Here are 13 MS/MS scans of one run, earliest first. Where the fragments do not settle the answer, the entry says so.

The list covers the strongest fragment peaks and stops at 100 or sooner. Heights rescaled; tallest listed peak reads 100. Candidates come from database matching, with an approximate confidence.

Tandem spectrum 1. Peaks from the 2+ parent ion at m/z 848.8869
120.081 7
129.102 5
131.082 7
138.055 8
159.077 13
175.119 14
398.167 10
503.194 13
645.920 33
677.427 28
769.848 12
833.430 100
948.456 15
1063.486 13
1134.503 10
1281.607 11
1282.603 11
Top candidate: SAAGEFADDPC[+57.0215]SSVKR [fairly confident]
Intensity explained: 68%
Annotation:
mz,ion
175.119,y1+
833.430,y7+
948.456,y8+
1063.486,y9+
1281.607,y11+
769.848,y14++
159.077,b2+
398.167,b5-H2O+
131.082,a2+
120.081,Imm-F
1282.603,y11+ 13C

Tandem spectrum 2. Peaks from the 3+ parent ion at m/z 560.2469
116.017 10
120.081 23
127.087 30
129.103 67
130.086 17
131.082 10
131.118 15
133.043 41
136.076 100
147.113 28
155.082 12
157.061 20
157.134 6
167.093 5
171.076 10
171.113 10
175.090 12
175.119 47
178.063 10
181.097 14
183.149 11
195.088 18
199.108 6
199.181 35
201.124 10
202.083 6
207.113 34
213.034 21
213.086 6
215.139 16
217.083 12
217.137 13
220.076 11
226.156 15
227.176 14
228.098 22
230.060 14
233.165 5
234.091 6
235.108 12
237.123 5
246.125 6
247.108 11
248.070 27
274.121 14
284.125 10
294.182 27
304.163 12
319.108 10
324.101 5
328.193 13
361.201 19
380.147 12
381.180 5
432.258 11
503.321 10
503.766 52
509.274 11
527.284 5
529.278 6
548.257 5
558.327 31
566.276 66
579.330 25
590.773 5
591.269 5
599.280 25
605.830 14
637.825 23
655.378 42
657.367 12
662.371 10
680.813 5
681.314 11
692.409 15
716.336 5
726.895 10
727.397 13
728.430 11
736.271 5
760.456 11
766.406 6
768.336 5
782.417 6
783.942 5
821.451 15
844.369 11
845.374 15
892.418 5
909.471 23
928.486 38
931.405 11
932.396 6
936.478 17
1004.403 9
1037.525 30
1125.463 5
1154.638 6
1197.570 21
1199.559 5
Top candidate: SC[+57.0215]AYC[+57.0215]TDELFKER [confident]
Intensity explained: 28%
Annotation:
mz,ion
175.119,y1+
304.163,y2+
432.258,y3+
579.330,y4+
692.409,y5+
821.451,y6+
936.478,y7+
1037.525,y8+
1197.570,y9+
599.280,y9++
680.813,y10++
716.336,y11++
248.070,b2+
319.108,b3+
590.773,y9-NH3++
230.060,b2-H2O+
220.076,a2+
120.081,Imm-F
133.043,Imm-C(cam)
136.076,Imm-Y

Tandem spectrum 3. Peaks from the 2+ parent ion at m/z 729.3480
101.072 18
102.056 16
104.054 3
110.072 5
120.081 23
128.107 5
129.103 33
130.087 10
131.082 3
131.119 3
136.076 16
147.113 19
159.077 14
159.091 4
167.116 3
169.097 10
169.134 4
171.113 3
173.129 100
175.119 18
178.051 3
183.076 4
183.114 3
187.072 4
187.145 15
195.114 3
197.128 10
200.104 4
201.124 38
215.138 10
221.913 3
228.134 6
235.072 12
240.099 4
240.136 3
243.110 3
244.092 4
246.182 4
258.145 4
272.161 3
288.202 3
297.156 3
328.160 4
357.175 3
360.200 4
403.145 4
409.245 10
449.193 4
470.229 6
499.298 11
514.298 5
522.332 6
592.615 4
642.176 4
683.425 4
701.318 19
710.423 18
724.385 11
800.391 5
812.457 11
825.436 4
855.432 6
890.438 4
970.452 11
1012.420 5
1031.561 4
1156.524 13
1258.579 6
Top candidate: SITGEDMSDIYVK [confident]
Intensity explained: 48%
Annotation:
mz,ion
147.113,y1+
246.182,y2+
409.245,y3+
522.332,y4+
724.385,y6+
855.432,y7+
970.452,y8+
1156.524,y10+
201.124,b2+
129.103,y1-H2O+
130.087,y1-NH3+
183.114,b2-H2O+
470.229,b5-H2O+
173.129,a2+
272.161,int(ITG)
403.145,int(TGED)
102.056,Imm-E
104.054,Imm-M
136.076,Imm-Y

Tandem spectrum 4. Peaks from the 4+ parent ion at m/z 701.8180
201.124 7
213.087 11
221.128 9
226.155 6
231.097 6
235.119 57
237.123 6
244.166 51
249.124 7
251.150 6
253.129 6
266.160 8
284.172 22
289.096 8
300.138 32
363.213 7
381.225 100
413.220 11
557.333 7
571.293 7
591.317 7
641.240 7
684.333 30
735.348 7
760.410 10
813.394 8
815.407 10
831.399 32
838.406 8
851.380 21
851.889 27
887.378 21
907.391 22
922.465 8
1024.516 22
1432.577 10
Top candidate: MPAMLTGLC[+57.0215]QGC[+57.0215]GTHQMVFTSDPHK [fairly confident]
Intensity explained: 64%
Annotation:
mz,ion
284.172,y2+
381.225,y3+
684.333,y6+
831.399,y7+
851.380,y15++
300.138,b3+
266.160,y2-H2O+
363.213,y3-H2O+
813.394,y7-H2O+
213.087,int(DP)
221.128,int(FT-CO)
235.119,int(PH)
249.124,int(FT)
289.096,int(C[+57.0215]Q)
413.220,int(PAML)
571.293,int(PAMLTG)
851.889,y15++ 13C

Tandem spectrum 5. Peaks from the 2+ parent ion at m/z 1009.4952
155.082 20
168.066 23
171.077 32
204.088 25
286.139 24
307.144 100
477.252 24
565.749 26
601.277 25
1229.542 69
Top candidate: NRDAPEGGFDAVLQAAVC[+57.0215]K [tentative]
Annotation:
mz,ion
307.144,y2+
477.252,y4+
565.749,b11++
1229.542,b12+
286.139,int(DAV)

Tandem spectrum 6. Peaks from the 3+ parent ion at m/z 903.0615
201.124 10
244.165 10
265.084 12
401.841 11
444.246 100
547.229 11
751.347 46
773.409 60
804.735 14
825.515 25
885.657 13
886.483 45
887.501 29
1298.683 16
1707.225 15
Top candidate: DPSTGEMEEESTDENGLLSLEPAEK [tentative]
Annotation:
mz,ion
444.246,y4+
773.409,y7+
886.483,y8+
201.124,int(LS)

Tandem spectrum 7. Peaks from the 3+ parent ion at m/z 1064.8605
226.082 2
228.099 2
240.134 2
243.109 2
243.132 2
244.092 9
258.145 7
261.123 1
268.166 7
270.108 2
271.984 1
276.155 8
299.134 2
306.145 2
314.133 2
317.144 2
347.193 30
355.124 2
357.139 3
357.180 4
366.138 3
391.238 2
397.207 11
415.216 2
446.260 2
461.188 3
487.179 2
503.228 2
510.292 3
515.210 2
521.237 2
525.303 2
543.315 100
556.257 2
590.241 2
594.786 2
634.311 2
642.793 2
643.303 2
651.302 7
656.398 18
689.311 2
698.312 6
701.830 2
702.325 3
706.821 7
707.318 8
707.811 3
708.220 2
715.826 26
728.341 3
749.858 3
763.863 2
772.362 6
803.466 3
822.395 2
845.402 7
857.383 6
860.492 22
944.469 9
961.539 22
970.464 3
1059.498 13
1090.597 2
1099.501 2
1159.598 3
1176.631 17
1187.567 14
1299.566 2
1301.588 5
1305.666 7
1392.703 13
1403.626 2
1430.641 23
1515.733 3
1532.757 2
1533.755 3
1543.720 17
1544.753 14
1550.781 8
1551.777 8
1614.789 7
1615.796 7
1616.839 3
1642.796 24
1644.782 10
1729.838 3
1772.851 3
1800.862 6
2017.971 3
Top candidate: TTEELDRVDQNELVSASESQTGFLPVAEK [confident]
Intensity explained: 81%
Annotation:
mz,ion
276.155,y2+
347.193,y3+
446.260,y4+
543.315,y5+
656.398,y6+
803.466,y7+
860.492,y8+
961.539,y9+
1176.631,y11+
1305.666,y12+
1392.703,y13+
1550.781,y15+
461.188,b4+
845.402,b7+
944.469,b8+
1059.498,b9+
1187.567,b10+
1301.588,b11+
651.302,b11++
1430.641,b12+
715.826,b12++
1543.720,b13+
772.362,b13++
1642.796,b14+
1729.838,b15+
1800.862,b16+
258.145,y2-H2O+
525.303,y5-H2O+
1159.598,y11-NH3+
1532.757,y15-H2O+
1533.755,y15-NH3+
314.133,b3-H2O+
556.257,b5-H2O+
642.793,b11-NH3++
706.821,b12-H2O++
707.318,b12-NH3++
1515.733,a13+
1614.789,a14+
243.109,int(QN)
243.132,int(EL)
244.092,int(DQ)
268.166,int(PVA)
299.134,int(SQT-H2O)
306.145,int(TGF)
317.144,int(SQT)
357.180,int(NEL)
397.207,int(PVAE)
487.179,int(DQNE)
1551.777,y15+ 13C
1615.796,a14+ 13C

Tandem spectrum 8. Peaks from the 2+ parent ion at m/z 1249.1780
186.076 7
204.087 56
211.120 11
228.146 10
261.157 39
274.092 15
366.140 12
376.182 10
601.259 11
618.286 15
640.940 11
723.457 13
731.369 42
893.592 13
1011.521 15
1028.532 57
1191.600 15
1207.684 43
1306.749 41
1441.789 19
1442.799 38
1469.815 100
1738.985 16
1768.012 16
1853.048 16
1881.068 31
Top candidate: ARPVVTVNAGLEVYPSILNQDNK [fairly confident]
Intensity explained: 63%
Annotation:
mz,ion
261.157,y2+
376.182,y3+
618.286,y5+
731.369,y6+
1028.532,y9+
1191.600,y10+
228.146,b2+
723.457,b7+
1207.684,b12+
1306.749,b13+
1469.815,b14+
601.259,y5-NH3+
1011.521,y9-NH3+
211.120,b2-NH3+

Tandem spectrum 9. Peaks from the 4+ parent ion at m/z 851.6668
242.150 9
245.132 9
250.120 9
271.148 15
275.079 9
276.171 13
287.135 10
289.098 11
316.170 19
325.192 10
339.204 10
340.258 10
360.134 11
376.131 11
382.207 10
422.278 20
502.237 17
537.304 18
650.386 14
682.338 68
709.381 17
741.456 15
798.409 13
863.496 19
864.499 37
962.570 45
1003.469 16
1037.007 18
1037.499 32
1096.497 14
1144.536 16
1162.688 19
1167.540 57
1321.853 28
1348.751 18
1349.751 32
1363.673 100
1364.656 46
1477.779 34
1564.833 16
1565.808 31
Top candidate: LAMLSQC[+57.0215]QALSQAC[+57.0215]NYSEGETVVNVLDFKK [fairly confident]
Intensity explained: 33%
Annotation:
mz,ion
422.278,y3+
537.304,y4+
650.386,y5+
863.496,y7+
962.570,y8+
1162.688,y10+
1348.751,y12+
1477.779,y13+
1564.833,y14+
1037.007,y18++
1144.536,y20++
316.170,b3+
1003.469,b9+
287.135,int(SQA)
360.134,int(C[+57.0215]QA)
376.131,int(SQC[+57.0215])

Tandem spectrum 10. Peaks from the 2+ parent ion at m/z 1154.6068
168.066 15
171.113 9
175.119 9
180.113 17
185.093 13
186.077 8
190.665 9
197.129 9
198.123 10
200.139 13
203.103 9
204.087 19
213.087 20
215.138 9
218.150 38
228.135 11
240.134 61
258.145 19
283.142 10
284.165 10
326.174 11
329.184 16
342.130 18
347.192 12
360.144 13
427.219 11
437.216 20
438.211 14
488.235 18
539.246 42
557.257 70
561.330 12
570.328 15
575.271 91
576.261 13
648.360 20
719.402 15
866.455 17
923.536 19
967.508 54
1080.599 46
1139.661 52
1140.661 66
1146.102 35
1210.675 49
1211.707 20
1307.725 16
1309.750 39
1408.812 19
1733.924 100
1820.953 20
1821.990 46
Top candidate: ETEKSPTEVNLLTFASTLEAK [confident]
Intensity explained: 59%
Annotation:
mz,ion
218.150,y2+
347.192,y3+
561.330,y5+
648.360,y6+
719.402,y7+
866.455,y8+
967.508,y9+
1080.599,y10+
1307.725,y12+
1733.924,y16+
1820.953,y17+
360.144,b3+
488.235,b4+
575.271,b5+
200.139,y2-H2O+
329.184,y3-H2O+
213.087,b2-H2O+
342.130,b3-H2O+
557.257,b5-H2O+
203.103,a2+
1146.102,precursor-NH3++
185.093,int(SP)
197.129,int(LT-H2O)
215.138,int(LT)
228.135,int(NL)
240.134,int(EK-H2O)
258.145,int(EK)
427.219,int(PTEV)

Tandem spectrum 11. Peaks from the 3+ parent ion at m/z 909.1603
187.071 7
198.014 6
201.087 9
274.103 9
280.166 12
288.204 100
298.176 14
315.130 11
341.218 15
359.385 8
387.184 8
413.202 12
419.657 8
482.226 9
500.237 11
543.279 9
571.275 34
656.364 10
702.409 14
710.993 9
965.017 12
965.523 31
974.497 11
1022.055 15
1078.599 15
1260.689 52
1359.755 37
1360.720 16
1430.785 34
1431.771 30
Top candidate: SPLSDAILGEQALAVTDDKVSVLDLR [fairly confident]
Intensity explained: 66%
Annotation:
mz,ion
288.204,y2+
702.409,y6+
1260.689,y11+
1359.755,y12+
1430.785,y13+
965.017,y18++
298.176,b3+
500.237,b5+
571.275,b6+
280.166,b3-H2O+
482.226,b5-H2O+
543.279,a6+
187.071,int(DA)
274.103,int(SDA)
315.130,int(GEQ)
413.202,int(PLSD)

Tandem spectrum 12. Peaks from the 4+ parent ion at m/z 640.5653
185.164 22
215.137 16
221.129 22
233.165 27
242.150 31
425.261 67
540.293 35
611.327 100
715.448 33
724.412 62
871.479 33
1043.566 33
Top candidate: LQEGYDHSYYFIATFIADHIR [fairly confident]
Intensity explained: 75%
Annotation:
mz,ion
425.261,y3+
540.293,y4+
611.327,y5+
724.412,y6+
871.479,y7+
1043.566,y9+
242.150,b2+

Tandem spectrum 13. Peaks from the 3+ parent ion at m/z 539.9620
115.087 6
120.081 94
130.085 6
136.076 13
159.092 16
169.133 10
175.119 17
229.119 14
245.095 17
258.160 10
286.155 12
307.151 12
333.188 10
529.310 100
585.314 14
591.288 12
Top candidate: WVLWPM[+15.9949]LFPVASR [fairly confident]
Intensity explained: 80%
Annotation:
mz,ion
175.119,y1+
333.188,y3+
529.310,y5+
286.155,b2+
585.314,b4+
258.160,a2+
245.095,int(PM[+15.9949])
120.081,Imm-F
159.092,Imm-W

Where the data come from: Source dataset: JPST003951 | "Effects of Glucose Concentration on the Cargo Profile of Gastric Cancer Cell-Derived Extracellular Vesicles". Organism of origin: Mus musculus. Sample conditions: strain: GAN-KP gastric cancer cells; material: extracellular vesicles from conditioned medium. Enzyme: trypsin. The instrument was Q Exactive.